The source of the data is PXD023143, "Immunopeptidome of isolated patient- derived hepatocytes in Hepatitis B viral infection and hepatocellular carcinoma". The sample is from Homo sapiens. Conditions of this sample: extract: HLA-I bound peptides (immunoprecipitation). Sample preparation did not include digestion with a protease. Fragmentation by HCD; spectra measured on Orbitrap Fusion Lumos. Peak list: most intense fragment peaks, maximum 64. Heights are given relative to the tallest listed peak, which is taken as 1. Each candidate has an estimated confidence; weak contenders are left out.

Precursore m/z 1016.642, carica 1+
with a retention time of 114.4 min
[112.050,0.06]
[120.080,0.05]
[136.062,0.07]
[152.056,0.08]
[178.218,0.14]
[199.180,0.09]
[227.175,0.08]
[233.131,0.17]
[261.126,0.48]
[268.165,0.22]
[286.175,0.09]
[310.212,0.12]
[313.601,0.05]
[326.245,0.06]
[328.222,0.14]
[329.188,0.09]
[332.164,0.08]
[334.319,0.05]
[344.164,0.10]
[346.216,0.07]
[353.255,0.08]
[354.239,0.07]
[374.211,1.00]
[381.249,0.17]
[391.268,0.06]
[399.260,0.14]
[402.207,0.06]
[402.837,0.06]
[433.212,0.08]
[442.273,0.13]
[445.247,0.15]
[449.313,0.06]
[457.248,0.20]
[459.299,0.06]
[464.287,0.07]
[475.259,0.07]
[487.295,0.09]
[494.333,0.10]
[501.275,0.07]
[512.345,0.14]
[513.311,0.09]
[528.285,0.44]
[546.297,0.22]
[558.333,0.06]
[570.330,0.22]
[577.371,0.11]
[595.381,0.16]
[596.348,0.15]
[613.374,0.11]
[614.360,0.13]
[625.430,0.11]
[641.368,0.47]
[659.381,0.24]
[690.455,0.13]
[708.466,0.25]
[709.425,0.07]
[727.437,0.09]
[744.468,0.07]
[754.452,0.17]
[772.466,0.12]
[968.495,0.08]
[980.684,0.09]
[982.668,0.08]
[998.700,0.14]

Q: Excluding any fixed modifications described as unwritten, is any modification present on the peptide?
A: Affirmative: oxidation on M1.

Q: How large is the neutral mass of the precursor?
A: 1015.635 Da, which is the difference m/z − 1.00728 multiplied by 1.

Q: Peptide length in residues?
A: Residue count: 9.

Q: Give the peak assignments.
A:
- 261.126: b2 +M(+15.99)L
- 374.211: b3 +L
- 445.247: b4 +A
- 546.297: b5 +T
- 659.381: b6 +L
- 772.466: b7 +L
- 227.175: y2-H2O
- 625.430: y6-H2O
- 310.212: b3-CH4SO
- 381.249: b4-CH4SO
- 528.285: b5-H2O
- 595.381: b6-CH4SO
- 641.368: b6-H2O
- 708.466: b7-CH4SO
- 754.452: b7-H2O
- 233.131: a2
- 346.216: a3
- 744.468: a7
- 268.165: internal LAT-H2O
- 286.175: internal LAT
- 328.222: internal TLL
- 399.260: internal LLAT

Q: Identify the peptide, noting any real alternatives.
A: M(+15.99)LLATLLLL [0.99]

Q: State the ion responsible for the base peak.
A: The peak at m/z 374.211 is the ion b3, which here means the first 3 residues (MLL), charge 1+.

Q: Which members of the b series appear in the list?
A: b2, b3, b4, b5, b6 and b7.

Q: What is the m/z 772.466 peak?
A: m/z 772.466: b7, the first 7 residues (MLLATLL), charge 1+.

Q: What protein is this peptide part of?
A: Low-density lipoprotein receptor-related protein 10 (LRP10, Q7Z4F1), residues 1 to 9.